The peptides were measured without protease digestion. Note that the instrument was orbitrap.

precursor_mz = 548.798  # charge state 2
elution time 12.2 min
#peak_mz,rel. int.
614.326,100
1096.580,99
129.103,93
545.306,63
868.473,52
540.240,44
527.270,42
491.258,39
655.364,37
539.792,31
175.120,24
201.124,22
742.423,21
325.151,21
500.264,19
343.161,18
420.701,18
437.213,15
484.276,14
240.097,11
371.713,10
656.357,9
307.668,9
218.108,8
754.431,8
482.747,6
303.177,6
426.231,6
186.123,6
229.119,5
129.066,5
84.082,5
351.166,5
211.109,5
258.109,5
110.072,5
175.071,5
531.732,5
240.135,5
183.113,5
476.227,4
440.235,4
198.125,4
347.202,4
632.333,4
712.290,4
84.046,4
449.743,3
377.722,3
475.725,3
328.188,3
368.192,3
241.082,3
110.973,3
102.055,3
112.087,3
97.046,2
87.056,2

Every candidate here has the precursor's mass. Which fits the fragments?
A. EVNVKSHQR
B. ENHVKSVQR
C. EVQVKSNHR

EVNVKSHQR, listed as A. Matches among the b and y ions: 12 for A, 3 for B and 4 for C.

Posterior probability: 99%
Peak identities: imm(E-H2O) at 84.046, imm(K-NH3) at 84.082, imm(N) at 87.056, a1 at 102.055, imm(H) at 110.072, imm(R-NH3) at 112.087, y1 at 175.120, a2 at 201.124, b2-H2O at 211.109, b2 at 229.119, y2 at 303.177, b3-H2O at 325.151, y5(2+) at 328.188, b3 at 343.161, y6(2+) at 377.722, y7-NH3(2+) at 426.231, y3 at 440.235, y8(2+) at 484.276, y4 at 527.270, parent-H2O(2+) at 539.792, y5 at 655.364, y6 at 754.431, y7 at 868.473, parent at 1096.580